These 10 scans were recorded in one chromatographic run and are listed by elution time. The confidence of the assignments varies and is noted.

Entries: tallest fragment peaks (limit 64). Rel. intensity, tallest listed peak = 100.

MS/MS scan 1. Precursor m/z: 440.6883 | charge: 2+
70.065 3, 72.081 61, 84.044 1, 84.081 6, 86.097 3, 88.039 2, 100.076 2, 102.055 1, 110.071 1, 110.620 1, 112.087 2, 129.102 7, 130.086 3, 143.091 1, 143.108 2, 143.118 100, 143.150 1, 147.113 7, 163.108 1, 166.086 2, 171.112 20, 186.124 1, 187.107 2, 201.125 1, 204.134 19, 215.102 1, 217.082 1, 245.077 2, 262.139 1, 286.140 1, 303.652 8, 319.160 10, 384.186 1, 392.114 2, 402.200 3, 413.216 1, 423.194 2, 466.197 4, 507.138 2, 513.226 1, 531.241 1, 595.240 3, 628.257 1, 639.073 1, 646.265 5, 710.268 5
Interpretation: AVDEM[Oxidation]N[Deamidated]GK (0.99)
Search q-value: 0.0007
Fragment annotation:
- y1, 147.11
- y2, 204.13
- y3, 319.16
- y4, 466.20
- y5, 595.24
- y6, 710.27
- b2, 171.11
- b3, 286.14
- y1-H2O, 129.10
- y1-NH3, 130.09
- y2-H2O, 186.12
- y2-NH3, 187.11
- y4-CH4SO, 402.20
- y5-CH4SO, 531.24
- y6-CH4SO, 646.27
- a2, 143.12
- int VD, 215.10
- int DE-CO, 217.08
- int DE, 245.08
- int DEM[Oxidation], 392.11
- int DEM[Oxidation]N[Deamidated], 507.14
- imm(V), 72.08
- imm(E-H2O), 84.04
- imm(K-NH3), 84.08
- imm(D), 88.04
- imm(E), 102.06

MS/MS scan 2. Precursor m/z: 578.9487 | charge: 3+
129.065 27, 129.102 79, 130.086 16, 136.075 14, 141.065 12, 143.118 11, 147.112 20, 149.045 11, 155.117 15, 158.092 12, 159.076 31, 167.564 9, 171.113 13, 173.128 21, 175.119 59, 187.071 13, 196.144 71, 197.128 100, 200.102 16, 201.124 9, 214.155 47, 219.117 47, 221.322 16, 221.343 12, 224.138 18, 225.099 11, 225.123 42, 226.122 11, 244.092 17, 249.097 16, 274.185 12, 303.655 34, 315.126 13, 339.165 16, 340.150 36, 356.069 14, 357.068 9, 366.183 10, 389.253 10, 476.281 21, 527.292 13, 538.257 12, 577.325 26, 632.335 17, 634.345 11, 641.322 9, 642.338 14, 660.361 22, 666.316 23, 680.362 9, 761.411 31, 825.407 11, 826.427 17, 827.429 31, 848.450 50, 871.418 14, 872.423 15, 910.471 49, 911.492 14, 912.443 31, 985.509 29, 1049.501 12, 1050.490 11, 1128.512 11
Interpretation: QLDAGAQHSTM[Oxidation]TSTLR as its M+2 isotope (0.90)
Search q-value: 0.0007
Fragment annotation:
- y1, 175.12
- y3, 389.25
- y4, 476.28
- y5, 577.33
- y7, 825.41
- y8, 912.44
- y9, 1049.50
- y1-NH3, 158.09
- y6-CH4SO, 660.36
- y7-CH4SO, 761.41
- y8-CH4SO, 848.45
- y9-CH4SO, 985.51
- b2-H2O, 224.14
- b2-NH3, 225.12
- b3-H2O, 339.17
- b3-NH3, 340.15
- b6-H2O, 538.26
- b7-H2O, 666.32
- a2, 214.16
- int AGA, 200.10
- int DAG, 244.09

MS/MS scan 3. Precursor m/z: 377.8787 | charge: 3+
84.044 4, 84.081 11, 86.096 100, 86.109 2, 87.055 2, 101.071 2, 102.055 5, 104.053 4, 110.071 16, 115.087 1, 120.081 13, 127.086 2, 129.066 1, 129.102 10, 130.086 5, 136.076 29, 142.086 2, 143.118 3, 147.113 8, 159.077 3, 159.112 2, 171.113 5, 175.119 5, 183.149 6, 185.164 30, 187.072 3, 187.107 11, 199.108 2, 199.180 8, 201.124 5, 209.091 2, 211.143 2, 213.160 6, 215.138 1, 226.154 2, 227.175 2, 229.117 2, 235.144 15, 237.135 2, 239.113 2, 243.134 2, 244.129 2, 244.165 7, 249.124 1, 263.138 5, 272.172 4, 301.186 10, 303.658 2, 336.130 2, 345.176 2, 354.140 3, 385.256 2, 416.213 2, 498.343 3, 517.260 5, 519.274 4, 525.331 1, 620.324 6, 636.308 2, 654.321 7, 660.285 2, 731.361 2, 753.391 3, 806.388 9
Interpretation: VLLGETGK[Carboxymethyl]EK (0.70)
Fragment annotation:
- y1, 147.11
- y4, 519.27
- y5, 620.32
- y7, 806.39
- b2, 213.16
- y1-H2O, 129.10
- y1-NH3, 130.09
- y6-H2O, 731.36
- a2, 185.16
- int LG-CO, 143.12
- int TG, 159.08
- int LG, 171.11
- int GE, 187.07
- int LL-CO, 199.18
- int LL, 227.18
- int GK[Carboxymethyl], 244.13
- int TGK[Carboxymethyl], 345.18
- imm(E-H2O), 84.04
- imm(K-NH3), 84.08
- imm(L/I), 86.10
- imm(E), 102.06

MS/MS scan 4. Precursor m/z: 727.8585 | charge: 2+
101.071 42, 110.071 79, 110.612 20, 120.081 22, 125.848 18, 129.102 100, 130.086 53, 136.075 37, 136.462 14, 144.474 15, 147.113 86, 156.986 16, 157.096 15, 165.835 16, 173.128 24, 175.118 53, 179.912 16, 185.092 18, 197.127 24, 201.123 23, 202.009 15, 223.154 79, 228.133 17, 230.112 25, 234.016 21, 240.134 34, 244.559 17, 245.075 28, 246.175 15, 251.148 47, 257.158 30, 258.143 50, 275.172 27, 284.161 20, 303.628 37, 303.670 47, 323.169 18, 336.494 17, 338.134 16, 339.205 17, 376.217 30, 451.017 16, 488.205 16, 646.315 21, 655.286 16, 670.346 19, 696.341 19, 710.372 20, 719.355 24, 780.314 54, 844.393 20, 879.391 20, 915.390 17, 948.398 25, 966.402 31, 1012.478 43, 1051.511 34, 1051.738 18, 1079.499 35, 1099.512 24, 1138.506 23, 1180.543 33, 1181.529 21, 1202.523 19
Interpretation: N[Deamidated]RESYEVSLTQK (0.98)
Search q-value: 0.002
Fragment annotation:
- y1, 147.11
- y2, 275.17
- y3, 376.22
- y11++, 670.35
- b4, 488.21
- b6, 780.31
- b7, 879.39
- b8, 966.40
- b9, 1079.50
- b10, 1180.54
- y1-H2O, 129.10
- y1-NH3, 130.09
- y2-H2O, 257.16
- y2-NH3, 258.14
- b8-H2O, 948.40
- precursor-NH3++, 719.36
- imm(Q), 101.07
- imm(Y), 136.08

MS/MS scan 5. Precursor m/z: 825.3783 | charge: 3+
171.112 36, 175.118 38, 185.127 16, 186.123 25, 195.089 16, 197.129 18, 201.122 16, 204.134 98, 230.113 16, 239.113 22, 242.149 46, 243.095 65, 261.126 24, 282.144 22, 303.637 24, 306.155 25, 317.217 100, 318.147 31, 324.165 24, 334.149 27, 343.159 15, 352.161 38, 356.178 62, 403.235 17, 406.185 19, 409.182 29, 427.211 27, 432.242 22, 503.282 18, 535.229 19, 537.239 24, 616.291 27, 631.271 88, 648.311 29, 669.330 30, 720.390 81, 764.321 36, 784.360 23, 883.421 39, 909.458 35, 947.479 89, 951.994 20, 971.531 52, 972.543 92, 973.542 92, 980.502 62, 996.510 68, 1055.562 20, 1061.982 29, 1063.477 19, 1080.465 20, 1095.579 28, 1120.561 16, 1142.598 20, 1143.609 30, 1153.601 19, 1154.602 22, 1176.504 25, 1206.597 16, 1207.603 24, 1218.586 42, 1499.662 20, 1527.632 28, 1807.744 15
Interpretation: none found

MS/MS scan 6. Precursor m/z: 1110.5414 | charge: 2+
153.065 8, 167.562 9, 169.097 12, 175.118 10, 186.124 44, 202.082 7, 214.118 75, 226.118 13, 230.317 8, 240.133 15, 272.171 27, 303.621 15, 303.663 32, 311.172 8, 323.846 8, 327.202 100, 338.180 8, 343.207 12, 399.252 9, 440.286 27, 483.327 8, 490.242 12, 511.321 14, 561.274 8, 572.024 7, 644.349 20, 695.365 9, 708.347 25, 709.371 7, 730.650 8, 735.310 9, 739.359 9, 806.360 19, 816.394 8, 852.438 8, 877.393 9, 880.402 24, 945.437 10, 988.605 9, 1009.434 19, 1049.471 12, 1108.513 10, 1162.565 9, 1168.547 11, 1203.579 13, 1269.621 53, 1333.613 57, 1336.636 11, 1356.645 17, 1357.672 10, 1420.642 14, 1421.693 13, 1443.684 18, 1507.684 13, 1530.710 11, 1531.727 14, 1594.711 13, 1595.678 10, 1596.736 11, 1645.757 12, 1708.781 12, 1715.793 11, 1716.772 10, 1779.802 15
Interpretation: NVLLANSSSPQVEGDFAM[Oxidation]APR as its M+1 isotope (0.99)
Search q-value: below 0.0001
Fragment annotation:
- y1, 175.12
- y2, 272.17
- y3, 343.21
- y4, 490.24
- y5, 561.27
- y6, 708.35
- y8, 880.40
- y9, 1009.43
- y10, 1108.51
- y12, 1333.61
- y13, 1420.64
- y14, 1507.68
- y15, 1594.71
- y16, 1708.78
- y17, 1779.80
- b2, 214.12
- b3, 327.20
- b4, 440.29
- b5, 511.32
- y6-CH4SO, 644.35
- y7-NH3, 806.36
- y8-CH4SO, 816.39
- y9-CH4SO, 945.44
- y12-CH4SO, 1269.62
- y13-CH4SO, 1356.65
- y14-CH4SO, 1443.68
- y15-CH4SO, 1530.71
- y17-CH4SO, 1715.79
- b7-NH3, 695.37
- a2, 186.12
- a5, 483.33
- int AP, 169.10
- int NS, 202.08
- int PQ, 226.12

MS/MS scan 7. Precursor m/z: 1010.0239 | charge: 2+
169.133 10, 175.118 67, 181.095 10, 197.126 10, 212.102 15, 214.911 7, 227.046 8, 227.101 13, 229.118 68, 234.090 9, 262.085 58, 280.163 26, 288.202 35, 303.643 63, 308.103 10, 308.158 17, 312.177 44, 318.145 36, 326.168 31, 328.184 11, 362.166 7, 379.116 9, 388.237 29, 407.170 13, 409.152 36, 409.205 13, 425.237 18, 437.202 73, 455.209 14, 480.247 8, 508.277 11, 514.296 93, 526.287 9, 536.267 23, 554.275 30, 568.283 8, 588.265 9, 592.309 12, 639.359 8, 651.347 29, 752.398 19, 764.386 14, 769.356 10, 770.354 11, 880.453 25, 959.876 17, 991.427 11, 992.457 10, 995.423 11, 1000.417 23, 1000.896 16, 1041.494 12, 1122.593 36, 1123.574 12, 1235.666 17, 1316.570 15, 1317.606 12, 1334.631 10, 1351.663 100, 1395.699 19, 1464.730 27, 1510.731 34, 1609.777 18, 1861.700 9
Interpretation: EPVEVLPNVNYTAC[Carbamidomethyl]ATLK as its M+1 isotope (0.90)
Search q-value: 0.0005
Fragment annotation:
- y5, 592.31
- y7, 764.39
- y9, 1041.49
- y12, 1351.66
- y13, 1464.73
- b2, 227.10
- b3, 326.17
- b4, 455.21
- b5, 554.28
- y12-NH3, 1334.63
- b3-H2O, 308.16
- b4-H2O, 437.20
- b5-H2O, 536.27
- int VEV, 328.18
- int PVEV, 425.24

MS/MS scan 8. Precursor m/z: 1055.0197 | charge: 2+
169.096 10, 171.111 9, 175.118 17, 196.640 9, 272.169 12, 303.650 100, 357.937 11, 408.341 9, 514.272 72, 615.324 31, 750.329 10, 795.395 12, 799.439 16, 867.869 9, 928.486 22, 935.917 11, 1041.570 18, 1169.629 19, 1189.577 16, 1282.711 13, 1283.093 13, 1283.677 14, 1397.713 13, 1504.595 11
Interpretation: GM[Oxidation]EYTLDLQLEALTPQGGR as its M+1 isotope (0.99)
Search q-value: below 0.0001
Fragment annotation:
- y1, 175.12
- y5, 514.27
- y6, 615.32
- y8, 799.44
- y9, 928.49
- y10, 1041.57
- y11, 1169.63
- y12, 1282.71

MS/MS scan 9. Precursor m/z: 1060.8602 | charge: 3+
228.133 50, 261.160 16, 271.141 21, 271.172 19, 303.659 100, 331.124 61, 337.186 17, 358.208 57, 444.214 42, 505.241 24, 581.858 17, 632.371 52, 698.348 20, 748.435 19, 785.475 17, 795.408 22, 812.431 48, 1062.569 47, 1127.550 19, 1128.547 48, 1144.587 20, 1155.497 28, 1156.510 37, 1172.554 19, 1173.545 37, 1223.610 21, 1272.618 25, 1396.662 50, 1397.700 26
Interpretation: SENLEVSSSFNYSVLQHLGQFPPLM[Oxidation]PNK as its M+2 isotope (0.85)
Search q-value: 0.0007
Fragment annotation:
- y2, 261.16
- y3, 358.21
- y4, 505.24
- y7, 812.43
- y10, 1144.59
- b3, 331.12
- b4, 444.21
- y6-NH3, 698.35
- y7-CH4SO, 748.44
- y7-NH3, 795.41
- y10-NH3, 1127.55
- b22-H2O++, 1223.61
- b23-NH3++, 1272.62
- y10-NH3 13C, 1128.55

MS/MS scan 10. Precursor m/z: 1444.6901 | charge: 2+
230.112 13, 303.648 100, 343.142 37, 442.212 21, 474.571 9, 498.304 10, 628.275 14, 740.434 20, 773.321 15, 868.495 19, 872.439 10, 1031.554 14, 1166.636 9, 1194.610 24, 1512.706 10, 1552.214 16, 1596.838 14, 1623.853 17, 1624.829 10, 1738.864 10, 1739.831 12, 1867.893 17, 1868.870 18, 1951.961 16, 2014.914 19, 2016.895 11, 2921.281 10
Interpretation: ILRDIEQYYSTQIDEM[Oxidation]PMNVADLI as its M+2 isotope (0.45); ILRDIEQYYSTQIDEM[Oxidation]PMN[Deamidated]VADLI as its M+1 isotope (0.40)
The 1 Da shift has two readings: isotope or deamidation.
Fragment annotation, assuming the first:
- y8, 872.44
- b4, 498.30
- b6, 740.43
- b7, 868.50
- b8, 1031.55
- b9, 1194.61
- b13, 1623.85
- b14, 1738.86
- b15, 1867.89
- b16, 2014.91
- int PMN, 343.14
- int PMNV, 442.21
- int PMNVAD, 628.28

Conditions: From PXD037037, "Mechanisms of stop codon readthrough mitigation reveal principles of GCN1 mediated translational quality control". Species listed for the study: Caenorhabditis elegans and Homo sapiens. Proteins were subjected to digestion with trypsin. The peptide ions were fragmented by HCD; the mass spectrometer was Q Exactive HF.